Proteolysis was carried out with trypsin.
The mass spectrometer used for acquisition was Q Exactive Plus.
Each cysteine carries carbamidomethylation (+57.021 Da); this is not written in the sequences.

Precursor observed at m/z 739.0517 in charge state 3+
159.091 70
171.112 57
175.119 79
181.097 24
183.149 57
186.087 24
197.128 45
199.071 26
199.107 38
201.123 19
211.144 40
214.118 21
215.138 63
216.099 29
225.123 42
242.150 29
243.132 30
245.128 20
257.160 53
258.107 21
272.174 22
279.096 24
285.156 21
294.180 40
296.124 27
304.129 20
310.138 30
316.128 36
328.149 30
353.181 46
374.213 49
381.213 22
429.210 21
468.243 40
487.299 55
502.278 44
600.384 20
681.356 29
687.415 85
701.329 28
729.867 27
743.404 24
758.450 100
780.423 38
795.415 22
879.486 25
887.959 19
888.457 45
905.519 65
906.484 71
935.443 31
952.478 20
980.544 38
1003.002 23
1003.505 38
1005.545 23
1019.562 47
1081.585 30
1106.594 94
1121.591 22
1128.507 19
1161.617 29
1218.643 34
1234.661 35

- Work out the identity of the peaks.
  * 159.091 = immonium W
* 183.149 = a2+
* 211.144 = b2+
* 294.180 = y2+
* 468.243 = y4+
* 1003.505 = y17++ M+1
* 980.544 = y9+
* 780.423 = y7+
* 1218.643 = y11+
* 1081.585 = y10+
* 328.149 = int(PTE)
* 310.138 = int(PTE-H2O)
* 681.356 = y6+
* 729.867 = y13-NH3++
* 879.486 = y8+
* 1003.002 = y17++
* 381.213 = y3+
* 429.210 = int(EWI)
* 952.478 = y16++
* 887.959 = y15++

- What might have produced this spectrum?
  LPTEWIQEHTTVVNVSSFK
How sure: 99%

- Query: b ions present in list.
  b2.